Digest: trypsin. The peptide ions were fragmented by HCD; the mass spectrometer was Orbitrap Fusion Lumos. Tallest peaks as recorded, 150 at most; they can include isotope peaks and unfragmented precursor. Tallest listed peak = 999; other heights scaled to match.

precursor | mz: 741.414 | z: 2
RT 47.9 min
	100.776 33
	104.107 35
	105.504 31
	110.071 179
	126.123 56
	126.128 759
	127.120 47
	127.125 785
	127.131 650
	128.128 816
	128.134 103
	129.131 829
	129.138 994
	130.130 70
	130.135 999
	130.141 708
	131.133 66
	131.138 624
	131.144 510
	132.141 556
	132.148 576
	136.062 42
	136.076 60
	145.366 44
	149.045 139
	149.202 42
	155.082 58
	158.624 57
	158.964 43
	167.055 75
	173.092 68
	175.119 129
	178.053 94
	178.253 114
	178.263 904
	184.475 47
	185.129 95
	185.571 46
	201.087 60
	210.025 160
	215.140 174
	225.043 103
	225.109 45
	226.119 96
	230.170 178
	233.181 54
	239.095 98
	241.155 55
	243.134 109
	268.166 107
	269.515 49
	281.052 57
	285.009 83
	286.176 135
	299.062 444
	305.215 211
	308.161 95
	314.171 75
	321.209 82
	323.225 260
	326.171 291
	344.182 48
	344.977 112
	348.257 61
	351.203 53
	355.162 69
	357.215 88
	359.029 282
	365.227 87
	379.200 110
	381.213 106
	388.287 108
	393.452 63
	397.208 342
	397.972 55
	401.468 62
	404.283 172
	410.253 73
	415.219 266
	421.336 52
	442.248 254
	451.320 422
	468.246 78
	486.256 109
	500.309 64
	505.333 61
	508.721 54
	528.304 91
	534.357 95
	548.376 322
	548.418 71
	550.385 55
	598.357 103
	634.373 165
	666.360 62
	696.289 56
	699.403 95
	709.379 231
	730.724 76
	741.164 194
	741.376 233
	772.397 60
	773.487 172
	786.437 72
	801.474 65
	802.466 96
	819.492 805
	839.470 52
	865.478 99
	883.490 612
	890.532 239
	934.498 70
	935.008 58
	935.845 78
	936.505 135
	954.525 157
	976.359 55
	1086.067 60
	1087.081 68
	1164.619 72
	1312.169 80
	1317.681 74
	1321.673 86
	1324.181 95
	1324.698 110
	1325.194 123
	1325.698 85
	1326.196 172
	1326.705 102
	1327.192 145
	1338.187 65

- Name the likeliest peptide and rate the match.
  EITALAPSTM[Oxidation]K[TMTpro] (very strong)

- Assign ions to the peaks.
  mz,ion
130.135,tag reporter
129.138,tag reporter
129.131,tag reporter
128.128,tag reporter
819.492,y5-CH4SO
127.125,tag reporter
126.128,tag reporter
130.141,tag reporter
127.131,tag reporter
131.138,tag reporter
883.490,y5
132.148,tag reporter
132.141,tag reporter
131.144,tag reporter
451.320,y1
397.208,b4-H2O
326.171,b3-H2O
415.219,b4
442.248,y5 2+
890.532,y6-CH4SO
305.215,tag ion
215.140,a2
954.525,y6
286.176,int ITA
243.134,b2
268.166,int ITA-H2O
128.134,tag reporter
598.357,y2
865.478,y5-H2O
534.357,y2-CH4SO
699.403,y3
528.304,b5
357.215,int TALA
786.437,y4
130.130,tag reporter
131.133,tag reporter
500.309,a5
126.123,tag reporter
344.182,b3
127.120,tag reporter

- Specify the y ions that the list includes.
  y1, y2, y3, y4, y5 and y6.

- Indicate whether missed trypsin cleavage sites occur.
  No.

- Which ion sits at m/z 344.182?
  The ion b3 gives the peak at m/z 344.182; it corresponds to the first 3 residues (EIT), charge 1+.